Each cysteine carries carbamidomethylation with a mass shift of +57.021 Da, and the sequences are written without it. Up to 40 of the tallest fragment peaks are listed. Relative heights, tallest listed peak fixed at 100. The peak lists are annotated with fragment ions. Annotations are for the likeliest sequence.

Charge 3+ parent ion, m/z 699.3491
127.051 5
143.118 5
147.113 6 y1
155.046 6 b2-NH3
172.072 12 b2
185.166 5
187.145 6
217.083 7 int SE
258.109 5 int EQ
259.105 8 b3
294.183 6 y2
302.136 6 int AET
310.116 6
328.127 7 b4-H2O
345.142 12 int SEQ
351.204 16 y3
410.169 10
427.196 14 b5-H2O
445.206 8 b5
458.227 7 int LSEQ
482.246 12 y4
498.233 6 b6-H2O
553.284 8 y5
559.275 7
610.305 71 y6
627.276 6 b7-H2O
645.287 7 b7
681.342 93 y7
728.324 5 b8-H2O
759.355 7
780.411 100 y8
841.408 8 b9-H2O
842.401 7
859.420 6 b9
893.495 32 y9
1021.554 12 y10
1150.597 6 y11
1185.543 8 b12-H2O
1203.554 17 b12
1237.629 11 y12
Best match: GNSSVAETLSEQIVAGAMGFK (confidence 99%)
PTMs: none
Molecular formula: C89H146N24O32S
Precursor mass error: -0.0 ppm
Matched intensity: 90%
Cleavages seen: 16 of 20
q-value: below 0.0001
Measured neutral mass: 2095.025 Da
Order not fixed by the main ion series: G1-N2, S4-V5, A6-E7, T8-L9

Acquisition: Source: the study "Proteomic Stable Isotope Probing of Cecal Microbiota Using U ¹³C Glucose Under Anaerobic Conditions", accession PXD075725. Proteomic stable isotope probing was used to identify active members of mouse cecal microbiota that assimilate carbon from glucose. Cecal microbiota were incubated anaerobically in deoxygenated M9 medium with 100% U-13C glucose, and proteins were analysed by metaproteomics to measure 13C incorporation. Recorded for this sample: organism: mouse cecal microbiota; treatment: 100% U-13C glucose labelling; medium: deoxygenated M9 medium with 0.3 g/L sodium thioglycolate; setting: anaerobic incubation. Enzyme: trypsin. The peptide ions were fragmented by HCD; the mass spectrometer was Orbitrap Fusion Lumos.